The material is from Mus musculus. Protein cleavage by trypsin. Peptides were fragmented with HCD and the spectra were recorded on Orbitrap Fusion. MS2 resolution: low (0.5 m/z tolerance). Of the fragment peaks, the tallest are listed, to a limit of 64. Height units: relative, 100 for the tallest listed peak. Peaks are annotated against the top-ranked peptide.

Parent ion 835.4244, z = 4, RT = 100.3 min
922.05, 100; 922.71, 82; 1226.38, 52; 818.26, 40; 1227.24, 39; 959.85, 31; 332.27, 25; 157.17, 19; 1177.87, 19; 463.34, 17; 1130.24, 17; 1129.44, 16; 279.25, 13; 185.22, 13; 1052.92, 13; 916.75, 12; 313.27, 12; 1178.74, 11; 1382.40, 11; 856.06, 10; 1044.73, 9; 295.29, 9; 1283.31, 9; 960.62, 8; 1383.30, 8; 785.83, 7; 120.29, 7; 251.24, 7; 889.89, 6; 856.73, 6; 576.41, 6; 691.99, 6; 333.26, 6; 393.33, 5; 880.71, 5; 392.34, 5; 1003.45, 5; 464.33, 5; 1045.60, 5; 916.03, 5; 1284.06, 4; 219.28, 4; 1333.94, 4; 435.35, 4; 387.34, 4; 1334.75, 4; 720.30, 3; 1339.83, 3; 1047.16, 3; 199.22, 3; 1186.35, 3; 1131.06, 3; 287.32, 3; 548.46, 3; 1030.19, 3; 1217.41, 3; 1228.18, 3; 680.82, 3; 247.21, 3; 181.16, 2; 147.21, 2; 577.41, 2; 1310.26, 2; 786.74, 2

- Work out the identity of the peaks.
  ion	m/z
imm F	120.29
y1	147.21
a2	157.17
b2	185.22
b3	332.27
y3	393.33
a4	435.35
b4	463.34
b4 M+1	464.33
b5	576.41
b5 M+1	577.41
y21 3+	856.06
b15 2+	856.73
y23 3+	922.05
y24 3+	959.85
y25 3+	1003.45
y16 2+	1030.19
y18 2+	1129.44
y19 2+	1177.87
y20 2+	1226.38
y21 2+	1283.31
y22 2+	1333.94
y23 2+	1382.40

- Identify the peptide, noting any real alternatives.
  AIFMIPTNPPPTFRKPELWSDNFMDFVK
Reliability: high

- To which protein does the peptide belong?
  Serine/threonine-protein kinase 4 (Stk4, Q9JI11), residues 232 to 259.

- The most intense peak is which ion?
  m/z 922.05 is identified as y23 3+, representing the last 23 residues (PTNPPPTFRKPELWSDNFMDFVK), charge 3+.

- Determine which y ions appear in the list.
  y1, y3, y16, y18, y19, y20, y21, y22, y23, y24 and y25.